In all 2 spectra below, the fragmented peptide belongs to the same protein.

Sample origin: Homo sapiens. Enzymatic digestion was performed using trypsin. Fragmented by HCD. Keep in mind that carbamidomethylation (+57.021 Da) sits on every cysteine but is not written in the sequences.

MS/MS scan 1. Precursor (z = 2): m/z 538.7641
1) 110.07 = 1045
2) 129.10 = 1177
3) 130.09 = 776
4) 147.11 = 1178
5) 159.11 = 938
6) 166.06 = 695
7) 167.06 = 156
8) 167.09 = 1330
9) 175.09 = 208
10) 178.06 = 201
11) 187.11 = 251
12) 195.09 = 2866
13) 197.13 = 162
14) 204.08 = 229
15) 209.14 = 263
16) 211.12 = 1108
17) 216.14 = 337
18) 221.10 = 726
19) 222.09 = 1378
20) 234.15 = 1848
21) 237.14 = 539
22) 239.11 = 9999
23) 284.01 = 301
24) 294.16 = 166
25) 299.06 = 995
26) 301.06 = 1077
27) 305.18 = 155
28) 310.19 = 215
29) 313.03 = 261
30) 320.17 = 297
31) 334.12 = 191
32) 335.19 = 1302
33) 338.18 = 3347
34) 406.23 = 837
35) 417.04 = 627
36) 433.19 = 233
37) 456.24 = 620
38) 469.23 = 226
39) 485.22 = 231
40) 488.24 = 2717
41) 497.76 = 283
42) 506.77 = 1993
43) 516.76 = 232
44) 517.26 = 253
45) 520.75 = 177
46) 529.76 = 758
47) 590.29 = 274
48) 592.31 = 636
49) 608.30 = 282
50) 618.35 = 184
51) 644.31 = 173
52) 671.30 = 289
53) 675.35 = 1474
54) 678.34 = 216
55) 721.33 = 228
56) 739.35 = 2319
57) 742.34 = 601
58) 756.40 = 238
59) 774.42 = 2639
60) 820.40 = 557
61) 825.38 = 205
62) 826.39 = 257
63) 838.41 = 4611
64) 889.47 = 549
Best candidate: THVM[+15.9949]WATSK (firm, 99%)
Fragment annotation: 239.11 [b2], 838.41 [y7], 338.18 [b3], 488.24 [y8++], 774.42 [y7-CH4SO], 739.35 [y6], 506.77 [precursor-CH4SO++], 234.15 [y2], 675.35 [y6-CH4SO], 335.19 [y3], 147.11 [y1], 129.10 [y1-H2O], 211.12 [a2], 110.07 [H immonium], 406.23 [y4], 130.09 [y1-NH3], 529.76 [precursor-H2O++], 221.10 [b2-H2O], 592.31 [y5], 456.24 [y8-CH4SO++], 742.34 [b6], 820.40 [y7-H2O], 237.14 [int. HV], 216.14 [y2-H2O], 320.17 [b3-H2O], 671.30 [b5], 209.14 [int. HV-CO], 433.19 [int. VM[+15.9949]W], 485.22 [b4], 721.33 [y6-H2O], 678.34 [b6-CH4SO], 310.19 [a3], 825.38 [b7-H2O], 334.12 [int. M[+15.9949]W]

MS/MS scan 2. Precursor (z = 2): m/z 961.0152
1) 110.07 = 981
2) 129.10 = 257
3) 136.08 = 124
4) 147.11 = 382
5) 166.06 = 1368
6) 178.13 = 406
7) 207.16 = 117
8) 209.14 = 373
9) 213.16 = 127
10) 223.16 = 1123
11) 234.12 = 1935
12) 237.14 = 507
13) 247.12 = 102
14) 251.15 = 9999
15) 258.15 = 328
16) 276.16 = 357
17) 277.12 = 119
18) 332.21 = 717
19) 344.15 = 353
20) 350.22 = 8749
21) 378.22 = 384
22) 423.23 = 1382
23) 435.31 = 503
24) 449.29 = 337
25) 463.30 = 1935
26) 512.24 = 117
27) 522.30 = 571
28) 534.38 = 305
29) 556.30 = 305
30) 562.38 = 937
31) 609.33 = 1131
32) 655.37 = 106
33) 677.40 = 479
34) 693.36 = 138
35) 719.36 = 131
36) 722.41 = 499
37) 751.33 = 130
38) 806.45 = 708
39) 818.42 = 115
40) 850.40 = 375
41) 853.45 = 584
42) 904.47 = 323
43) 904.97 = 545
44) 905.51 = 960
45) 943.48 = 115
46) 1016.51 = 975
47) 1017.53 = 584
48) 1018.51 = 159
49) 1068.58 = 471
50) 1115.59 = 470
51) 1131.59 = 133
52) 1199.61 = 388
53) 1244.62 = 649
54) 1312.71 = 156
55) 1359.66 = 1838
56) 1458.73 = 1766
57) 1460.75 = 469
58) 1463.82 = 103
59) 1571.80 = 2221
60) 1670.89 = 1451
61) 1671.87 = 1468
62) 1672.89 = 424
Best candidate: LHVIVDEVYMLSVFEK (firm, 99%)
Fragment annotation: 251.15 [b2], 350.22 [b3], 1571.80 [y13], 463.30 [b4], 1359.66 [y11], 1458.73 [y12], 1670.89 [y14], 423.23 [y3], 609.33 [y5], 223.16 [a2], 110.07 [H immonium], 1016.51 [y8], 905.51 [b8], 562.38 [b5], 332.21 [b3-H2O], 806.45 [b7], 1244.62 [y10], 853.45 [y7], 522.30 [y4], 904.97 [y15++ isotope], 237.14 [int. HV], 435.31 [a4], 722.41 [y6], 677.40 [b6], 1068.58 [b9], 1115.59 [y9], 1199.61 [b10], 147.11 [y1], 209.14 [int. HV-CO], 276.16 [y2], 344.15 [int. VDE], 449.29 [int. HVIV], 258.15 [y2-H2O], 904.47 [y15++], 534.38 [a5], 129.10 [y1-H2O], 1312.71 [b11], 213.16 [int. VI], 136.08 [Y immonium], 277.12 [int. FE]

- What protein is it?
  1-aminocyclopropane-1-carboxylate synthase-like protein 1 (ACCS, Q96QU6).

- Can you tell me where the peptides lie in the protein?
  LHVIVDEVYMLSVFEK (281-296), THVMWATSK (315-323).

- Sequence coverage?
  Sequence coverage: 25/501 residues, 5%.